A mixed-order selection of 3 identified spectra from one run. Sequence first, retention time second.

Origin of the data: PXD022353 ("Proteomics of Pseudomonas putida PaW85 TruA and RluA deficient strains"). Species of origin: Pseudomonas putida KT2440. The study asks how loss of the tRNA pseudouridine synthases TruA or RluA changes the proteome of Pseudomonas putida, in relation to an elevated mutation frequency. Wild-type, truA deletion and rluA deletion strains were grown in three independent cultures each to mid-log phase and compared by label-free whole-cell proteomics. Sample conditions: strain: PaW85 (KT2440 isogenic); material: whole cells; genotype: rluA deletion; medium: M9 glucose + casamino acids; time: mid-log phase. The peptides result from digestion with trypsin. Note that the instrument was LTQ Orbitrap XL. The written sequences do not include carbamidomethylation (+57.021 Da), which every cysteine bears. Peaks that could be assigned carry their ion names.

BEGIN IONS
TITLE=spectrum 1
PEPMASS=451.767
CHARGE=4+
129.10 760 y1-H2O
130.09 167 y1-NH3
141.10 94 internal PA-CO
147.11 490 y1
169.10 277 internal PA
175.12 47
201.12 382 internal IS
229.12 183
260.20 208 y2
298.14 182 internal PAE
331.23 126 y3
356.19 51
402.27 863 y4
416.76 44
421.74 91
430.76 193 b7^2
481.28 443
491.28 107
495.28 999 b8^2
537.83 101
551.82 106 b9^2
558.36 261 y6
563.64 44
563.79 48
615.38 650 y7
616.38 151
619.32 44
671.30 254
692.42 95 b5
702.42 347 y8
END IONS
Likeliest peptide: RFKLFPAEISGGVAAIK, probability 99%
RT (min): 159.7

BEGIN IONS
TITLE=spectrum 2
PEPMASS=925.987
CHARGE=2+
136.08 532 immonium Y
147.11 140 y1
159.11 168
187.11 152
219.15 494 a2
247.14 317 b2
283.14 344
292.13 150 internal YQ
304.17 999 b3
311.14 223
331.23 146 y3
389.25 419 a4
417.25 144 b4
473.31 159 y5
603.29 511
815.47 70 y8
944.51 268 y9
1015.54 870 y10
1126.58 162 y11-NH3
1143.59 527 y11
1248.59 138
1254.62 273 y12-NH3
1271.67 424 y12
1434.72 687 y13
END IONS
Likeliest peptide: FVGLYQQAENLDAAALK, probability 99%
RT (min): 184.0

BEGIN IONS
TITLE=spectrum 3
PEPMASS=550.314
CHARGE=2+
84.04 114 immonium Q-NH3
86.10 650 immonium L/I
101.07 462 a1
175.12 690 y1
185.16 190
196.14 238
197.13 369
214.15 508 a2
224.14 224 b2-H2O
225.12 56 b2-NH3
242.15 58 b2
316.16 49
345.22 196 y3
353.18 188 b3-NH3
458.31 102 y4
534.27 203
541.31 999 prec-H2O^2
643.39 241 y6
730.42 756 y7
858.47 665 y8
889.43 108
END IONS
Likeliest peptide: QLQSGQIAVR, probability 99%
RT (min): 64.1